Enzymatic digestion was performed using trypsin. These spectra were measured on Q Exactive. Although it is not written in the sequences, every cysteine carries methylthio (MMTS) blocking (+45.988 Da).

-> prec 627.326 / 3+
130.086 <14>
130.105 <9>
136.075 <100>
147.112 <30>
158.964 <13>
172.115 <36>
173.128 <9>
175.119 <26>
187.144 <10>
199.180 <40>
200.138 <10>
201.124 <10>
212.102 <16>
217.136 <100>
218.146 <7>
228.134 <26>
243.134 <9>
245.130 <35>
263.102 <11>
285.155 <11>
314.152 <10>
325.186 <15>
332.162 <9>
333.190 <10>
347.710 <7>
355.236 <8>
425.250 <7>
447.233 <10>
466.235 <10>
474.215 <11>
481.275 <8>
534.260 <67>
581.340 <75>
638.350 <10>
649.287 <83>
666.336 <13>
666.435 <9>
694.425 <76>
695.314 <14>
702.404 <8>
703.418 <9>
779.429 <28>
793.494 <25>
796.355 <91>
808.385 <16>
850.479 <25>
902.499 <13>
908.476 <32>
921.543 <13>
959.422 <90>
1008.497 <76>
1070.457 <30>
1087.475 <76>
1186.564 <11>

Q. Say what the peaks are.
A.
- y1 +R, 175.119
- y3 +AS, 333.190
- y4 +N, 447.233
- y5 +S, 534.260
- y6 +D, 649.287
- y7 +F, 796.355
- y8 +Y, 959.422
- y9 +Q, 1087.475
- y10 +V, 1186.564
- b6, 581.340
- b7 +I, 694.425
- b7²⁺, 347.710
- b8 +V, 793.494
- b9 +Q, 921.543
- y9-NH3, 1070.457
- NI-CO internal, 200.138
- PN internal, 212.102
- NI internal, 228.134
- FD internal, 263.102
- PNI internal, 325.186
- immonium Y, 136.075

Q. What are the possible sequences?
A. LKGAPNIVQYFDSNASR
Reliability: very strong, 99%

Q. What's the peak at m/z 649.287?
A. m/z 649.287: y6, the last 6 residues (DSNASR), charge 1+.

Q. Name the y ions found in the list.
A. y1, y3, y4, y5, y6, y7, y8, y9 and y10.